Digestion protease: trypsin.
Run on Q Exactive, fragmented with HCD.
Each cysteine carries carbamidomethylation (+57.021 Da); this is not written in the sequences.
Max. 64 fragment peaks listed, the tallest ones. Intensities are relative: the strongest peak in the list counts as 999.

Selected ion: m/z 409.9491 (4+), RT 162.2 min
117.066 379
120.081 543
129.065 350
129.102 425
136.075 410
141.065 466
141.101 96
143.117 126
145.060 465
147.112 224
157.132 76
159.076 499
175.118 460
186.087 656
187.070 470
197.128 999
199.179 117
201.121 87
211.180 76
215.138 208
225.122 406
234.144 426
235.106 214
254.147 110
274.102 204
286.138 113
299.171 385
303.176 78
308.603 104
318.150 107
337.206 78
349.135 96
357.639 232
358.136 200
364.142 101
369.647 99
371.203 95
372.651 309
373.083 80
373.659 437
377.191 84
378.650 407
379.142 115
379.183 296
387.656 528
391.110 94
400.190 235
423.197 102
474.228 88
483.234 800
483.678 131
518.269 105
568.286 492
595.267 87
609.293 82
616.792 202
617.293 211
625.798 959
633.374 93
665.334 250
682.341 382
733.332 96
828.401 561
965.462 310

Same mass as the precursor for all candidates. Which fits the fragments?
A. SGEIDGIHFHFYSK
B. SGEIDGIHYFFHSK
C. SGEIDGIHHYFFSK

Answer: B
Totals of matched b and y ions: 10 for A, 13 for B and 10 for C.

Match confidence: firm
Matched peaks: 117.066: a2, 120.081: imm. F, 129.102: y1-H2O, 136.075: imm. Y, 145.060: b2, 147.112: y1, 159.076: internal GE-CO, 187.070: internal GE, 234.144: y2, 274.102: b3, 286.138: internal IDG, 371.203: y3, 423.197: internal DGIH, 474.228: y7-H2O(2+), 483.234: y7(2+), 518.269: y4, 568.286: y9(2+), 595.267: internal HYFF, 616.792: y10-H2O(2+), 617.293: y10-NH3(2+), 625.798: y10(2+), 665.334: y5, 682.341: y11(2+), 828.401: y6, 965.462: y7